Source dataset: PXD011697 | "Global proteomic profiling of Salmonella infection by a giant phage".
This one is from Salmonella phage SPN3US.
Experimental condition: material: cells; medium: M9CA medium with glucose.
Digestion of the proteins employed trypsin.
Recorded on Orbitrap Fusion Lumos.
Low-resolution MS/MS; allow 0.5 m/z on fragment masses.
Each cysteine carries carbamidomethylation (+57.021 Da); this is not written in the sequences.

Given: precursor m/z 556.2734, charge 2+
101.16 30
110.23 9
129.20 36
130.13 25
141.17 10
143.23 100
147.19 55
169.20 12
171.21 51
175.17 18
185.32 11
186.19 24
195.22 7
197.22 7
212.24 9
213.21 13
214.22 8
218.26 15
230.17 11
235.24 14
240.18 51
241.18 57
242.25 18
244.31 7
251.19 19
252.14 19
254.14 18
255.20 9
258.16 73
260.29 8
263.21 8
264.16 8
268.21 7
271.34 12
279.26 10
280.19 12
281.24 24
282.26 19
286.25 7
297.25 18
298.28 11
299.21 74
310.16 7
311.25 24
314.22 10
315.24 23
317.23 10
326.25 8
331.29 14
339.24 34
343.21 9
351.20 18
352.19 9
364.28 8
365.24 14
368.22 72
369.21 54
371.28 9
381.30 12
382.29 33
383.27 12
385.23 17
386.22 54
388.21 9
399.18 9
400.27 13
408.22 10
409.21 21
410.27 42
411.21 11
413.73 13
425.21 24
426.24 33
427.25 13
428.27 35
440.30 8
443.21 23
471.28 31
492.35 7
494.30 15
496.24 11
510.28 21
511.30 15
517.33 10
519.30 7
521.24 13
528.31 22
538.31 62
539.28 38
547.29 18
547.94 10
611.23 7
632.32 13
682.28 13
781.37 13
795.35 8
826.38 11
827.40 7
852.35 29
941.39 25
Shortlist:
1) GIDGHDADAIK [0.99]
Modifications: none
Molecular formula: C46H74N14O18
Calculated monoisotopic mass: 1110.5306 Da
Cleavages seen: 8 of 10
Observed mass: 1110.532 Da
Order not fixed by the main ion series: G1-I2, A7-D8
Identified fragments: immonium H (110.23) | y1-H2O (129.20) | a2 (143.23) | y1 (147.19) | b2 (171.21) | a3 (258.16) | y2 (260.29) | b3-H2O (268.21) | b3 (286.25) | y3-NH3 (314.22) | a4 (315.24) | y3 (331.29) | b4 (343.21) | y9++ (471.28) | y5 (517.33) | precursor-H2O++ (547.29) | y6 (632.32) | b8 (781.37) | y8 (826.38) | y8 13C (827.40) | b9 (852.35) | y9 (941.39)